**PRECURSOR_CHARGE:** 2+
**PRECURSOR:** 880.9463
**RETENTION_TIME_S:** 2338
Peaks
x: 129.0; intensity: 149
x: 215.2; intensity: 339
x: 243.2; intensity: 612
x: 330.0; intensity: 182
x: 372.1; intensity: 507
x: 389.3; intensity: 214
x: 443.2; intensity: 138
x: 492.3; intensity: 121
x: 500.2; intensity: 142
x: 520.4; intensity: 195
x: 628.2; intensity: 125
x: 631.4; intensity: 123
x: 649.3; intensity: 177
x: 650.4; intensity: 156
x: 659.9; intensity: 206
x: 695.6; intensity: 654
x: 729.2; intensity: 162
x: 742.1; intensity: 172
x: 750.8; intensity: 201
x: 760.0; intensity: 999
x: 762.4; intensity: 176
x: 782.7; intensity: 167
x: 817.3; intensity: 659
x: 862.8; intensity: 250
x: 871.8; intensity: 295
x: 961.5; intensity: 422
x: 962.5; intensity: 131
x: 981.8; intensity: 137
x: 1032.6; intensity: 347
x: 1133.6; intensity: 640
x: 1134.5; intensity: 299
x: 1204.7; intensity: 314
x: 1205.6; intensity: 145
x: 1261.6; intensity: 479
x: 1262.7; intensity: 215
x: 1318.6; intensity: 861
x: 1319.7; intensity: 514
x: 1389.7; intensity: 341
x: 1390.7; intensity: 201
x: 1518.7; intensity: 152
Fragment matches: [(389.3, "y3"), (520.4, "y4"), (649.3, "y5"), (762.4, "y6"), (961.5, "y8"), (1032.6, "y9"), (1133.6, "y10"), (1204.7, "y11"), (1261.6, "y12"), (1318.6, "y13"), (659.9, "y13^2"), (1389.7, "y14"), (695.6, "y14^2"), (1518.7, "y15"), (760.0, "y15^2"), (243.2, "b2"), (372.1, "b3"), (443.2, "b4"), (500.2, "b5"), (628.2, "b7"), (729.2, "b8"), (129.0, "y1-H2O"), (750.8, "y15-H2O^2"), (215.2, "a2"), (631.4, "y5-H2O or y12^2"), (871.8, "prec-H2O^2"), (962.5, "y8+i"), (1134.5, "y10+i"), (1205.6, "y11+i"), (1262.7, "y12+i"), (1319.7, "y13+i"), (1390.7, "y14+i")]
Best hit: LEEAGGATAAQIEMNKK
Confidence: 0.99
Formula: C73H125N21O27S | Cleavages seen: 12 of 16

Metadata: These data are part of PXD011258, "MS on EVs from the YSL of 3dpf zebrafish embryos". Source species: Danio rerio. Recorded for this sample: material: extracellular vesicles. Cleaved with trypsin. Data were collected with HCD fragmentation on LTQ Orbitrap. The fragment scans are low resolution (about ±0.5 m/z).